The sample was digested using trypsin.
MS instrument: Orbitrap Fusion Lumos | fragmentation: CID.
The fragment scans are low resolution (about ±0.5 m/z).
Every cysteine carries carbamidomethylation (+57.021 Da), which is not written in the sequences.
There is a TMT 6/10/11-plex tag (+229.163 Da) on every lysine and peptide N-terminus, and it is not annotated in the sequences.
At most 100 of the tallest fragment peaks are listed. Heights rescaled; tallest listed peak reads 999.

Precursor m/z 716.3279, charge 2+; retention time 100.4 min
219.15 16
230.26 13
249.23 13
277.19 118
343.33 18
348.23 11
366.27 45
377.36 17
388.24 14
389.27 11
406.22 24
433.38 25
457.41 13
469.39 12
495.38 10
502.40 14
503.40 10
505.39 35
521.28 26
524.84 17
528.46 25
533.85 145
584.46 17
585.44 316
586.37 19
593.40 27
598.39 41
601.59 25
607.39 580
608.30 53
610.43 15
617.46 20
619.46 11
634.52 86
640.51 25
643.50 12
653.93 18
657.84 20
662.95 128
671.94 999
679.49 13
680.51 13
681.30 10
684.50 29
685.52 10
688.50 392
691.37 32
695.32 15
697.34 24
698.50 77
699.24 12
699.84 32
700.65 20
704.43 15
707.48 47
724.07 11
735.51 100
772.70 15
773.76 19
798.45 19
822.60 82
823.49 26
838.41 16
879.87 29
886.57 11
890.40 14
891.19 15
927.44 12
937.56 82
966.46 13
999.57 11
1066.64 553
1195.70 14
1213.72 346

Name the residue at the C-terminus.
A (alanine).

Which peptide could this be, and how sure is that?
FQETSDEFEA
Chance of being right: 99%
Alternative assignments: nothing close

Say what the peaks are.
y3 366.27 | y6 697.34 | b2 505.39 | b3 634.52 | b4 735.51 | b5 822.60 | b6 937.56 | b7 1066.64 | b8 1213.72 | b5 M+1 823.49

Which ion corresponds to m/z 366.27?
The ion at m/z 366.27 is y3, corresponding to the last 3 residues (FEA), charge 1+.

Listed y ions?
y3 and y6.

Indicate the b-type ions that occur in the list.
b2, b3, b4, b5, b6, b7 and b8.